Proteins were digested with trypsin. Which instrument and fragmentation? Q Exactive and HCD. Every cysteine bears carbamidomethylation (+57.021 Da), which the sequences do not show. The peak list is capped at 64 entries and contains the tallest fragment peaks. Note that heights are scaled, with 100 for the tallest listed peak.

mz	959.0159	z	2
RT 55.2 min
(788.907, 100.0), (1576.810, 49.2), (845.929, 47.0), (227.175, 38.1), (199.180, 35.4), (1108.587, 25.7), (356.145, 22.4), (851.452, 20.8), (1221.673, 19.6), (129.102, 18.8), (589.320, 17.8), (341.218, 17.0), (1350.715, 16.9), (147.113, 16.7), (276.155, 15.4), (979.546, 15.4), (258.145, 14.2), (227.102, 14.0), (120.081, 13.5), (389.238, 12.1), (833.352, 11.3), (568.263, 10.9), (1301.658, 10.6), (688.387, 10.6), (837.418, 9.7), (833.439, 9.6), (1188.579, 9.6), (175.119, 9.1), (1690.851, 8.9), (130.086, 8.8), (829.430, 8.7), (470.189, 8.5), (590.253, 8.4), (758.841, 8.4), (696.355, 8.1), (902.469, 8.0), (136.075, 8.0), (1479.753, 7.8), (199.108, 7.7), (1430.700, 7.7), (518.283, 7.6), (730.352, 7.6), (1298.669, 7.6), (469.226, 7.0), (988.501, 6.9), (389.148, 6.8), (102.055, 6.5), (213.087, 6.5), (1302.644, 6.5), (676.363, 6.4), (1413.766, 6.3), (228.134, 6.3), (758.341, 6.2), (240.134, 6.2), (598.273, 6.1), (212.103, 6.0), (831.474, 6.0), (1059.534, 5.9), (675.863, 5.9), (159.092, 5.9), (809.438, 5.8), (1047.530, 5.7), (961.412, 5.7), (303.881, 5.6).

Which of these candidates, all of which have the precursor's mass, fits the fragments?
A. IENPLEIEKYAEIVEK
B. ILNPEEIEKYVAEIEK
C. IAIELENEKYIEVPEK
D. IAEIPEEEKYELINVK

Chosen: B (ILNPEEIEKYVAEIEK). b and y ions matched to peaks: 12 for A, 22 for B, 3 for C and 2 for D.

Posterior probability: 99%
What each peak is: 102.055 Imm-E, 129.102 y1-H2O, 130.086 y1-NH3, 136.075 Imm-Y, 147.113 y1, 199.108 int. PE-CO, 199.180 a2, 212.103 int. NP, 227.102 int. PE, 227.175 b2, 228.134 int. LN, 258.145 y2-H2O, 276.155 y2, 341.218 b3, 356.145 int. PEE, 389.238 y3, 469.226 int. PEEI, 470.189 int. NPEE, 518.283 y4, 589.320 y5, 598.273 int. PEEIE, 675.863 y11++, 676.363 y11++ 13C, 688.387 y6, 696.355 b6, 788.907 y13++, 809.438 b7, 833.439 y7-H2O, 837.418 y14-NH3++, 845.929 y14++, 851.452 y7, 902.469 y15++, 979.546 y8, 1108.587 y9, 1221.673 y10, 1350.715 y11, 1479.753 y12, 1576.810 y13, 1690.851 y14